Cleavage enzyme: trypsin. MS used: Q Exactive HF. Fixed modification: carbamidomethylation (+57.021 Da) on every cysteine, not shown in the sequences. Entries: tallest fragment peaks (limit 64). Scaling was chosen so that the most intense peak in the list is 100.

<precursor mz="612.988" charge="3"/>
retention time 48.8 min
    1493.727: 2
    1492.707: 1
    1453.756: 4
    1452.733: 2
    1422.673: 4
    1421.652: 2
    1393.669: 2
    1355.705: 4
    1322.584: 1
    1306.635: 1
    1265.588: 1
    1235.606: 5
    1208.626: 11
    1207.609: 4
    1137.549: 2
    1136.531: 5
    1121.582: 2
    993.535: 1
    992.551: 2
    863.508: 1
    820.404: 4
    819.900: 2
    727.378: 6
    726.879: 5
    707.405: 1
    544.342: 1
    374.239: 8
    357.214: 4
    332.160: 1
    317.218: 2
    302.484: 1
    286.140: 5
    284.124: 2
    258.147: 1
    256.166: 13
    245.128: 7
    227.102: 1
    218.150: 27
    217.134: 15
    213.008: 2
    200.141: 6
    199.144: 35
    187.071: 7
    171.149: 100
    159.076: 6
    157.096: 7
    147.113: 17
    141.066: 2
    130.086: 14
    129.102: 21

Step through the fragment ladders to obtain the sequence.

At charge 3+, a precursor m/z of 612.988 gives a neutral mass of 1835.942 Da.

y series (read from the C-terminus; start 19.018, water plus a proton):
y1 147.113: +128.095 = K
y2 218.150: +71.037 = A
y3 317.218: +99.068 = V
y4 374.239: +57.021 = G
y6 544.342: +170.103 = a gap that fits A + V, or G + L/I (order open)
y7 707.405: +163.063 = Y
y8 863.508: +156.103 = R
y9 992.551: +129.043 = E
y10 1121.582: +129.031 = E
y11 1208.626: +87.044 = S
y12 1355.705: +147.079 = F
From the final y ion to the whole peptide (MH+): 481.24 = residues not identified by this step

The b series goes from the N-terminus, and its starting value is a proton (1.007):
b2 199.144: +198.137 = maybe V + V
b3 256.166: +57.022 = G

From b 256.166, y 1355.705 and the neutral mass: 226.09 = a gap that fits E + P (order open)

Together the steps give [198.137]G[226.09]FSEERY[170.103]GVAK, with each open stretch written as its mass.

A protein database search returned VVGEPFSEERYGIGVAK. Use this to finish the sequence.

198.137 Da is VV, whose residues add up to 198.137.
226.09 Da is EP, whose residues add up to 226.095.
170.103 Da is GI, whose residues add up to 170.106.
Whole peptide: calculated 1835.942 Da, measured 1835.942.

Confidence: confident
Labelled peaks: 171.149 -> a2+ | 199.144 -> b2+ | 218.150 -> y2+ | 129.102 -> y1-H2O+ | 147.113 -> y1+ | 217.134 -> internal PF-CO | 130.086 -> y1-NH3+ | 256.166 -> b3+ | 1208.626 -> y11+ | 374.239 -> y4+ | 187.071 -> internal GE | 245.128 -> internal PF | 157.096 -> internal VG | 159.076 -> internal GE-CO | 200.141 -> y2-H2O+ | 727.378 -> y13++ 13C | 726.879 -> y13++ | 286.140 -> internal VGE | 1355.705 -> y12+ | 357.214 -> y4-NH3+ | 317.218 -> y3+ | 1452.733 -> y13+ | 1121.582 -> y10+ | 819.900 -> y15++ | 992.551 -> y9+ | 284.124 -> internal GEP | 332.160 -> internal PFS | 707.405 -> y7+ | 863.508 -> y8+ | 227.102 -> internal EP | 544.342 -> y6+